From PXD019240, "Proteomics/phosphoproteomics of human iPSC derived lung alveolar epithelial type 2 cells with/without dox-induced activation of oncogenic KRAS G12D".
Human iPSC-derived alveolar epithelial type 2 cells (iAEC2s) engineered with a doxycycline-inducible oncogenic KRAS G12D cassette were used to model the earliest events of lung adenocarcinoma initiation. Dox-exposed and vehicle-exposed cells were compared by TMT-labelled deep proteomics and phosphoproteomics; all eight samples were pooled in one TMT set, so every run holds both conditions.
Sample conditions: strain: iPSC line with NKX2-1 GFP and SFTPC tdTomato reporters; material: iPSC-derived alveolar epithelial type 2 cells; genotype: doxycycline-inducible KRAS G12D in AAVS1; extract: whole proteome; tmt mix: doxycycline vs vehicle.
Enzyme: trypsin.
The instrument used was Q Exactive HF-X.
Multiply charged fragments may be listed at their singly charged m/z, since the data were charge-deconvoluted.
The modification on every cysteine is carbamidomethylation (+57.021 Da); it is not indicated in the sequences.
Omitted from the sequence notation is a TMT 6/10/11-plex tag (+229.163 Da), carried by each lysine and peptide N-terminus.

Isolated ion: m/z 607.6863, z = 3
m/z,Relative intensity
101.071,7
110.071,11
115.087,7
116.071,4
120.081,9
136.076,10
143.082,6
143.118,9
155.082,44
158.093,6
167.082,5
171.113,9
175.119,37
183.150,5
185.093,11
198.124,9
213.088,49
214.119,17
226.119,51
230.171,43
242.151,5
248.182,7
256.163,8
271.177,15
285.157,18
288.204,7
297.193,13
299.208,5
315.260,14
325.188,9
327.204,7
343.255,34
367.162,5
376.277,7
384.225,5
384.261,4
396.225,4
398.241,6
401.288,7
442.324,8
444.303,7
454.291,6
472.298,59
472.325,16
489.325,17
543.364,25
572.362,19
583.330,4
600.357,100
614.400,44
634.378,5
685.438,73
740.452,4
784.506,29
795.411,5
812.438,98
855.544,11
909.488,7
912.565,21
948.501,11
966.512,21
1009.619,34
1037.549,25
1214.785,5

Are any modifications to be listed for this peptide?
Modifications to report: none.

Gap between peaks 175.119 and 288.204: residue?
They sit 113.085 apart, and that matches leucine or isoleucine (L/I) (residue mass 113.084).

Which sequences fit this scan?
LEQPDPGAVAAAAILR (99%)

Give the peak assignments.
mz,ion
175.119,y1
288.204,y2
401.288,y3
472.325,y4
543.364,y5
614.400,y6
685.438,y7
784.506,y8
855.544,y9
912.565,y10
1009.619,y11
343.255,b1
472.298,b2
600.357,b3
812.438,b5
909.488,b6
966.512,b7
1037.549,b8
158.093,y1-NH3
271.177,y2-NH3
384.261,y3-NH3
454.291,b2-H2O
583.330,b3-NH3
795.411,b5-NH3
948.501,b7-H2O
315.260,a1
444.303,a2
572.362,a3
115.087,internal AA-CO
143.082,internal AA
143.118,internal AV-CO
155.082,internal PG
171.113,internal AV
185.093,internal PD-CO
198.124,internal QP-CO
213.088,internal PD
214.119,internal AAA
226.119,internal QP
242.151,internal AVA
285.157,internal AAAA
325.188,internal PGAV
327.204,internal AAAI
367.162,internal PDPG
396.225,internal PGAVA
101.071,imm Q
230.171,tag ion

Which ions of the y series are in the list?
y1, y2, y3, y4, y5, y6, y7, y8, y9, y10 and y11.

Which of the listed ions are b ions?
b1, b2, b3, b5, b6, b7 and b8.